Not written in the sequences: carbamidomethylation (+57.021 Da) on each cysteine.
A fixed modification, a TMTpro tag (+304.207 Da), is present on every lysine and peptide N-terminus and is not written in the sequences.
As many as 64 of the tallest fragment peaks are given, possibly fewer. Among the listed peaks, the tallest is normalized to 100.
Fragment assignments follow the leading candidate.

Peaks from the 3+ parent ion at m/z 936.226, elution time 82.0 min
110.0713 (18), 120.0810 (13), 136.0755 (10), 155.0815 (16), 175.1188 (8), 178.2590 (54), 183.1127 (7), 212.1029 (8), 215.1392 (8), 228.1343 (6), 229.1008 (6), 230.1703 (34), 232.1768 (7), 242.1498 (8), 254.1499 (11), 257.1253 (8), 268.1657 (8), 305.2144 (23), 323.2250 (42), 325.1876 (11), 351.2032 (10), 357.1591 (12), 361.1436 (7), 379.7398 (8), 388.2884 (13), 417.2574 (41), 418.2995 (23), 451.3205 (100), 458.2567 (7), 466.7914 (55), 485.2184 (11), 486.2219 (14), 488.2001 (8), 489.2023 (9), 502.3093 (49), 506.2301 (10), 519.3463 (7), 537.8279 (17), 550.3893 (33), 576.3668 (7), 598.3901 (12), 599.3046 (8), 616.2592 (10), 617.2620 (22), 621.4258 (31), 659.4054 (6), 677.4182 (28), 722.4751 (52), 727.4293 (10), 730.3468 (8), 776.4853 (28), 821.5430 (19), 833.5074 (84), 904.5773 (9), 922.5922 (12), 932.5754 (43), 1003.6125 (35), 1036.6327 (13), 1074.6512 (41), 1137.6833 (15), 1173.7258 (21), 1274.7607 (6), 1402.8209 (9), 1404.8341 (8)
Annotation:
y1: 451.3205
y2: 550.3893
y3: 621.4258
y4: 722.4751
y5: 821.5430
y6: 922.5922
y7: 1036.6327
y8: 1137.6833
y11: 1404.8341
b1: 418.2995
b2: 519.3463
b3: 576.3668
b4: 677.4182
b5: 776.4853
b6: 833.5074
b7: 932.5754
b8: 1003.6125
b9: 1074.6512
b10: 1173.7258
b11: 1274.7607
b13: 1402.8209
y6-H2O: 904.5773
b4-H2O: 659.4054
internal GP: 155.0815
internal GPG: 212.1029
internal LT: 215.1392
internal GVA: 228.1343
internal VAA: 242.1498
internal PGL: 268.1657
internal GPGL: 325.1876
tag ion: 305.2144
Best hit: LTGTVGVAAVTAGPGLTNTVTAVK (prob. 99%)
PTMs: only the fixed ones | Elemental formula: C112[13C]14H218N28[15N]4O38 | Theoretical neutral mass: 2805.6461 Da | Intensity explained: 56% | Backbone bonds with an ion: 20 of 23 | From protein: 2-hydroxyacyl-CoA lyase 2 (Ilvbl, Q8BU33) | Observed mass: 2805.656 Da | Order not shown by the fragments: A12-G13, P14-L16

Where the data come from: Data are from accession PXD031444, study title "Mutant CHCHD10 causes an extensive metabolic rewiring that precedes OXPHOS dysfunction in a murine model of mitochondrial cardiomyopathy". The sample was taken from Mus musculus. Sample details: material: heart. The protein sample was treated with trypsin for digestion. Acquisition: HCD on Orbitrap Fusion Lumos.